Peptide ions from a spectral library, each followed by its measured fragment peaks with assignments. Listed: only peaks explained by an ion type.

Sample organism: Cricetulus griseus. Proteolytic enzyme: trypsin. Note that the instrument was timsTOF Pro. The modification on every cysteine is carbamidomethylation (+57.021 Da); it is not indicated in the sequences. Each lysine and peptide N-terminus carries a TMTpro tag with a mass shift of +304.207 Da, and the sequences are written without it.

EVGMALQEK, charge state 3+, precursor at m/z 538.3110
```text
406.261 (8) a1
434.258 (19) b1
451.320 (19) y1
505.330 (7) a2
533.323 (14) b2
562.349 (10) a3
580.360 (23) y2
590.344 (100) b3
690.408 (5) y3-H2O
691.394 (18) y3-NH3
693.392 (37) a4
708.418 (11) y3
721.386 (66) b4
764.428 (12) a5
792.420 (30) b5
```
Confidence: confident, 99%

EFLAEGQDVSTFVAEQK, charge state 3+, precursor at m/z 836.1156
```text
120.082 (58) Imm-F
305.211 (16) tag ion
434.256 (10) b1
451.312 (15) y1
579.379 (7) y2
581.322 (11) b2
708.415 (18) y3
765.441 (100) b4
878.526 (24) y5
894.484 (18) b5
933.495 (11) b6-H2O
1194.582 (38) b8
```
Confidence: confident, 99%